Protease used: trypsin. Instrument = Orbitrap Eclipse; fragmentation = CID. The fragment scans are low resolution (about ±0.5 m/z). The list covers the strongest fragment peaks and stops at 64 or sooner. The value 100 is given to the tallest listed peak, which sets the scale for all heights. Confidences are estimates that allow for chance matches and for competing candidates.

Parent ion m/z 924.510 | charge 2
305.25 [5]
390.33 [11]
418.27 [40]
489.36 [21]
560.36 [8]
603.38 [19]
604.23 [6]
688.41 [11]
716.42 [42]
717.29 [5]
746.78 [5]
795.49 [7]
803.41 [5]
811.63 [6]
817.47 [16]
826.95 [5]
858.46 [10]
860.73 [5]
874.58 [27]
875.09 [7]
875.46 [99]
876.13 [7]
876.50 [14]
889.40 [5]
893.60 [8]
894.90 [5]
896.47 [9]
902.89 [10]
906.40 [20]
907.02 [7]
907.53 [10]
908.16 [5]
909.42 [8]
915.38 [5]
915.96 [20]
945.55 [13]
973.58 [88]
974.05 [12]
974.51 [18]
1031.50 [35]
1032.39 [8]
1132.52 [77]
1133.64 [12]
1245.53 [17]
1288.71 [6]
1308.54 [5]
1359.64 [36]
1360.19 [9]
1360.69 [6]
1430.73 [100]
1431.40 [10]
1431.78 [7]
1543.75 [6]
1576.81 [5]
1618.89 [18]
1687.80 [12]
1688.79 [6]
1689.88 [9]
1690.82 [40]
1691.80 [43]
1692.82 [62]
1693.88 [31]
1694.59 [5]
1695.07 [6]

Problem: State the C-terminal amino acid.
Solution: Arginine, written R.

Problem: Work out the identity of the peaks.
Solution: 560.36: y5, 875.46: y8, 974.51: y9, 1031.50: y10, 1132.52: y11, 1245.53: y12, 1359.64: y13, 1430.73: y14, 418.27: b1, 489.36: b2, 603.38: b3, 716.42: b4, 817.47: b5, 874.58: b6, 973.58: b7, 1288.71: b10, 1576.81: b13, 858.46: y8-NH3, 390.33: a1, 688.41: a4, 945.55: a7, 604.23: b3 M+1, 717.29: b4 M+1, 1032.39: y10 M+1, 1133.64: y11 M+1

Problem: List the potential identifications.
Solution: (+304.21)-IANITGVPFAAGC(+57.02)PR
Conf.: almost certain